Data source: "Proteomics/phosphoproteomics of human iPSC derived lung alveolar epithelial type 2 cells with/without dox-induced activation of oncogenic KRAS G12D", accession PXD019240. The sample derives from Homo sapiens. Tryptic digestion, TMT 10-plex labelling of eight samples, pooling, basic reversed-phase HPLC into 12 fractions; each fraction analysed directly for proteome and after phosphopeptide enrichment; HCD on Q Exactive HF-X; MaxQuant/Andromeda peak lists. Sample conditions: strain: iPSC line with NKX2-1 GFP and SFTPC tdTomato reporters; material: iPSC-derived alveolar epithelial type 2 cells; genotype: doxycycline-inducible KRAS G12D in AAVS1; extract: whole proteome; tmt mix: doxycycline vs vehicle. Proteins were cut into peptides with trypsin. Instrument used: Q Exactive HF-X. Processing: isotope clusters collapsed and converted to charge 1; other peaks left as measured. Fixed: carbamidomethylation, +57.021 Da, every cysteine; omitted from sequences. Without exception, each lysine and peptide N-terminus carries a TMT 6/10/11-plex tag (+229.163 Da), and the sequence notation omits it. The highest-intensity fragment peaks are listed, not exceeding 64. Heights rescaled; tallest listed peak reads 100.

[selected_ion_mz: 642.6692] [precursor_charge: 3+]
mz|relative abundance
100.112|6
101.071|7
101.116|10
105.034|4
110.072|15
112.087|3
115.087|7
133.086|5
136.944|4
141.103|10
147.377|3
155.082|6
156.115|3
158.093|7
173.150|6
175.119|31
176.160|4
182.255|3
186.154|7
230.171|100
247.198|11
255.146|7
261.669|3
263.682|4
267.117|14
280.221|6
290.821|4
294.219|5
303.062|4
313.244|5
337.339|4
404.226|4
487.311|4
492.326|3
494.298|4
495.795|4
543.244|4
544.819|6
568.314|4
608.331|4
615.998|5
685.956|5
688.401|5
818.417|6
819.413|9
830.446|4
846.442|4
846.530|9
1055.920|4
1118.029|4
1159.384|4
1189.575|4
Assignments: y(1) = 175.119 | y(3) = 404.226 | y(8) = 818.417 | b(1)²⁺ = 294.219 | b(3) = 846.530 | y(1)-NH3 = 158.093 | immonium Q = 101.071 | immonium R-NH3 = 112.087 | tag ion = 230.171
Sequence: KMQM[Oxidation]DGNVSGTQR
How sure: 85%
Runners-up: other, probability 15%
Modifications: oxidation on M4
Matched intensity: 42%
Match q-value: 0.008
Source protein: Liprin-alpha-1 (PPFIA1, Q13136)